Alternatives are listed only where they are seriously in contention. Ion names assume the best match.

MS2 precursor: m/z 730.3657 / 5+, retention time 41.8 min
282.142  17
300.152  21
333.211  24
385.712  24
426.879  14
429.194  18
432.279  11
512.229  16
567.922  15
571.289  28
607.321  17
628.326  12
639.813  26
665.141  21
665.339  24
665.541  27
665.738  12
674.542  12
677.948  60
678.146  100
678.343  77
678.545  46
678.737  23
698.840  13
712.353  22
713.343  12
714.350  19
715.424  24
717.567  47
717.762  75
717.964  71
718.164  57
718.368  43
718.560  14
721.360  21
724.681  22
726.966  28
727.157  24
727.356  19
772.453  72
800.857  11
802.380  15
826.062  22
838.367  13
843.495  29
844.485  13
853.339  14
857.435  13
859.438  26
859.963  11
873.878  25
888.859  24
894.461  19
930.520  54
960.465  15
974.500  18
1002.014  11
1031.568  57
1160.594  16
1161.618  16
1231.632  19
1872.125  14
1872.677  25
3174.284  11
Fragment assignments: 385.712 y7^2, 571.289 y11^2, 639.813 y12^2, 426.879 y12^3, 713.343 y13^2, 857.435 b7, 974.500 b18^2, 726.966 precursor-NH3^5
Rank 1: FDPLLRDSPGRPVPVATETSSM[Oxidation]HGANETPSGRPR
Probability correct: 0.60
Other possibilities: another sequence or form (confidence 0.40)
Likely co-fragmented peptide: EVAETSAGPSVVSVK (2+, m/z 730.38): 300.152 b3, 333.211 y3, 429.194 b4, 432.279 y4, 715.424 y7, 772.453 y8, 930.520 y10, 1031.568 y11

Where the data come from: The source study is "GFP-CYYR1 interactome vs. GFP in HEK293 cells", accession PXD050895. Biological source: Homo sapiens. GFP-Trap pull-down from transfected HEK293 lysates, on-bead trypsin/LysC digestion, C18 StageTip desalting; nanoLC (50 cm C18, 91 min gradient) on Q Exactive HF-X, data-dependent top-20 HCD, label-free quantification. The sample: strain: HEK293; material: cell lysate; extract: GFP-Trap affinity pull-down. For digestion, trypsin was used. Note that the data were acquired on Q Exactive HF-X with HCD fragmentation.